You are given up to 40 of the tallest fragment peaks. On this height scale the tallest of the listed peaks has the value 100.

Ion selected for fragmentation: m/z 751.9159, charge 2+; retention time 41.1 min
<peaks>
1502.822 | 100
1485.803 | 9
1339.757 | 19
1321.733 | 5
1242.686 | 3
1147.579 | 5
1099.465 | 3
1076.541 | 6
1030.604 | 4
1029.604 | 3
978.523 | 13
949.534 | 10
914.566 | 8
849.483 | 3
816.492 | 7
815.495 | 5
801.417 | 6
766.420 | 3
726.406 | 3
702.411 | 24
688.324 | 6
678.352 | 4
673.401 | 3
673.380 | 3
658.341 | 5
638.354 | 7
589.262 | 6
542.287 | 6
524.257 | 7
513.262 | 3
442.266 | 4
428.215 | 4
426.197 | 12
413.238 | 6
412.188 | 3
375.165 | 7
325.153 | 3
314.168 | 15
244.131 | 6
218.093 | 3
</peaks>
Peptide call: YPNVDVIGASLLNK [confident]
PTMs: none; Elemental formula: C68H111N17O21; Monoisotopic mass: 1501.8140 Da; Matched intensity: 64%; Cleavages seen: 7 of 13; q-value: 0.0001; Stretches of unproven order: P2-N3, G8-L12, N13-K14
What each peak is: [(244.131, "y2-NH3"), (375.165, "b3"), (426.197, "int. PNVD"), (428.215, "int. NVDV"), (589.262, "b5"), (638.354, "int. PNVDVI"), (688.324, "b6"), (702.411, "y7"), (801.417, "b7"), (815.495, "y8"), (914.566, "y9"), (1029.604, "y10"), (1030.604, "y10 M+1"), (1242.686, "b12"), (1321.733, "y13-H2O"), (1339.757, "y13"), (1502.822, "precursor")]

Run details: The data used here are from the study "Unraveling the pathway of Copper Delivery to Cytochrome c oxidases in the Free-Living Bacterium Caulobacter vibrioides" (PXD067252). Sample from Caulobacter vibrioides NA1000. The peptides come from proteins digested with trypsin. Measured on timsTOF Pro.